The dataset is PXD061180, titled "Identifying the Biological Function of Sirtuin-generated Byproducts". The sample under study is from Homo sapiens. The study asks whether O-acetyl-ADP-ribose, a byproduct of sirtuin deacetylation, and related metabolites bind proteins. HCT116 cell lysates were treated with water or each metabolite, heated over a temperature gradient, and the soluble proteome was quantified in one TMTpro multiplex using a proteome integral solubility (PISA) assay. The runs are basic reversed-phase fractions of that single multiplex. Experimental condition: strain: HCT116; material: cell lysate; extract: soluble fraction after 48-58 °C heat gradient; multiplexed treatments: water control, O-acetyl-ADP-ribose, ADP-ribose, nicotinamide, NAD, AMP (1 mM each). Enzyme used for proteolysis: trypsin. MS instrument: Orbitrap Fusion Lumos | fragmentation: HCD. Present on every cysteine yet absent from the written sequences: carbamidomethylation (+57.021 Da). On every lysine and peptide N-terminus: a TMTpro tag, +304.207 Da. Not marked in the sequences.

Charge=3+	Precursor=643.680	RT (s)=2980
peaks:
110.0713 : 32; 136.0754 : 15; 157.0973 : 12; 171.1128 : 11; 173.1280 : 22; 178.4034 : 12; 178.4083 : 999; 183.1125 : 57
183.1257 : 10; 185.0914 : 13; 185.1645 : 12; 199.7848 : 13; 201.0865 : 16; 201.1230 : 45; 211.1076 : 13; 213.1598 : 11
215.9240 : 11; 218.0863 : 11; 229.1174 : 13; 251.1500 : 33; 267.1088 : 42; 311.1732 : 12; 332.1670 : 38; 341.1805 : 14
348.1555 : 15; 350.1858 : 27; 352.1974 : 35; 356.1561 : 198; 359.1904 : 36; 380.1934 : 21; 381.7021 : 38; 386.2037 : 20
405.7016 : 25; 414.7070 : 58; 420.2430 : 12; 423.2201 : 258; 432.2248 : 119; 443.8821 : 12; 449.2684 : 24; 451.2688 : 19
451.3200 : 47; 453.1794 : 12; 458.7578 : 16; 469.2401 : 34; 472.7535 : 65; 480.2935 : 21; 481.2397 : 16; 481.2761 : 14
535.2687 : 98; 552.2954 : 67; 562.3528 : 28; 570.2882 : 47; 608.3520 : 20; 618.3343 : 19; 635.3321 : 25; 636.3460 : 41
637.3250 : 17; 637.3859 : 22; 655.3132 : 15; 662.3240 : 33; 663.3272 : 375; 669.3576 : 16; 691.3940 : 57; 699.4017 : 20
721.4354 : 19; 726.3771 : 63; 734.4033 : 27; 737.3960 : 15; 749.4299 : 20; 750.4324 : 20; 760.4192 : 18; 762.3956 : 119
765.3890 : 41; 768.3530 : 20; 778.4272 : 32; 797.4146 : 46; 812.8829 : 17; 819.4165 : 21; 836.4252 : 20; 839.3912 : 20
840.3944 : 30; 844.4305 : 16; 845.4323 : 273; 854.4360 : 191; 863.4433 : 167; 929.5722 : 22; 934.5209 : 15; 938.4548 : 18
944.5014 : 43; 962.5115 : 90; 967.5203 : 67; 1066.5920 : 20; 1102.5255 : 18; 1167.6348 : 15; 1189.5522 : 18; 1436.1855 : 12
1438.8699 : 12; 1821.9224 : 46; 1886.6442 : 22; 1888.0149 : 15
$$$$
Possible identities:
- DDQVTVIGAGVTLHEA	99%
PTMs: only the fixed ones
Molecular formula: C77[13C]7H138N20[15N]2O29
Bonds covered: 13 of 15
Protein match: Transketolase (TKT, P29401)
Organism: Homo sapiens
Observed mass: 1928.018 Da
Order not shown by the fragments: H14-A16
Ion assignments:
- y3+, 356.1561
- y4+, 469.2401
- y5+, 570.2882
- y6+, 669.3576
- y7+, 726.3771
- y8+, 797.4146
- y9+, 854.4360
- y10+, 967.5203
- y11+, 1066.5920
- y12+, 1167.6348
- b1+, 420.2430
- b2+, 535.2687
- b3+, 663.3272
- b4+, 762.3956
- b5+, 863.4433
- b6+, 962.5115
- y2-H2O+, 201.0865
- y9-H2O+, 836.4252
- b5-H2O+, 845.4323
- b6-H2O+, 944.5014
- a3+, 635.3321
- a4+, 734.4033
- a6+, 934.5209
- int TLH, 352.1974
- int LHE, 380.1934
- int VTLH, 451.2688
- int TLHE, 481.2397
- Imm-H, 110.0713